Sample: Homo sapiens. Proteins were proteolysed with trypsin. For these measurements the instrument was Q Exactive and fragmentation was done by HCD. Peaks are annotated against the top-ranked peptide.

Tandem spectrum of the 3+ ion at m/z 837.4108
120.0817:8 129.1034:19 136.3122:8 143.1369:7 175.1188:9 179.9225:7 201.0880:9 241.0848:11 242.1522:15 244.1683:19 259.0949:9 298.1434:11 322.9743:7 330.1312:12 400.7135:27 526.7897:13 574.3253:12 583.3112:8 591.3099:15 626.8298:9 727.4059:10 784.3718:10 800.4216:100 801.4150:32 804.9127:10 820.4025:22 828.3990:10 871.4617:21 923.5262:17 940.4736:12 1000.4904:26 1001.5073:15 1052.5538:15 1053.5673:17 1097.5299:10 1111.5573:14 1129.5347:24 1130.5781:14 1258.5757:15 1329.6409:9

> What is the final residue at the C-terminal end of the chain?
Lysine (K).

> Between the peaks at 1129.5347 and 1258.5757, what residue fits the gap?
Gap: 129.0410 | Match: glutamate (E) | Residue mass: 129.0426

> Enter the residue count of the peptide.
Length: 23 residues.

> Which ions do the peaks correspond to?
244.1683 y2, 574.3253 y6, 800.4216 y8, 400.7135 y8²⁺, 871.4617 y9, 1000.4904 y10, 1129.5347 y11, 1258.5757 y12, 1329.6409 y13, 242.1522 b2, 727.4059 b6, 923.5262 b8, 526.7897 b9²⁺, 591.3099 b10²⁺, 626.8298 b11²⁺, 820.4025 b14²⁺, 129.1034 y1-H2O, 201.0880 internal EA, 241.0848 internal EE-H2O, 259.0949 internal EE, 298.1434 internal EAP, 330.1312 internal EEA

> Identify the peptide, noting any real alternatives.
IQVKEEPVEEAEEEAPEASTAPK
ID confidence: 0.99

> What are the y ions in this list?
y2, y6, y8, y9, y10, y11, y12 and y13.

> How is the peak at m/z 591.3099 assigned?
The annotation at m/z 591.3099 is b10²⁺, which stands for the first 10 residues (IQVKEEPVEE), charge 2+.

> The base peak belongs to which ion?
Peak m/z 800.4216 -> y8: the last 8 residues (PEASTAPK), charge 1+.

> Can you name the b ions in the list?
b2, b6, b8, b9, b10, b11 and b14.